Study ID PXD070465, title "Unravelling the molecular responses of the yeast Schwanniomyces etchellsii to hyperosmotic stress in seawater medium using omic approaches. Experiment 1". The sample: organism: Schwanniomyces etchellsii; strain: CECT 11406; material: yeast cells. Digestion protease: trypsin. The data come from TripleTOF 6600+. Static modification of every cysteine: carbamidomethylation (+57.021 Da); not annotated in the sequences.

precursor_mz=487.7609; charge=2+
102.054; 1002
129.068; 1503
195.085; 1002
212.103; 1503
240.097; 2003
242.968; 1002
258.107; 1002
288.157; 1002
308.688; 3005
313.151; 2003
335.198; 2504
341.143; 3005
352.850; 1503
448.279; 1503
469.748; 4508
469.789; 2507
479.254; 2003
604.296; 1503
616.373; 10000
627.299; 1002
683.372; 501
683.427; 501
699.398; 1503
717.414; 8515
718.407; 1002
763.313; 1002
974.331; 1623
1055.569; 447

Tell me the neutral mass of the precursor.
973.507 Da, calculated as (m/z − 1.00728) × 2.

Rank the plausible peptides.
1. EQTPALSTK [very strong, 99%]

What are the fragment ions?
335.198	y3
448.279	y4
616.373	y6
308.688	y6 2+
717.414	y7
258.107	b2
699.398	y7-H2O
240.097	b2-H2O
341.143	b3-H2O
102.054	a1
479.254	prec-NH3 2+

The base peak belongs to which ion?
The annotation at m/z 616.373 is y6, which stands for the last 6 residues (PALSTK), charge 1+.

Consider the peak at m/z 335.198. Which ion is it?
m/z 335.198 is y3: the last 3 residues (STK), charge 1+.

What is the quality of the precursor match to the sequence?
Theoretical m/z = 487.7613, thus error = -0.8 ppm.

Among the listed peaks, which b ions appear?
b2.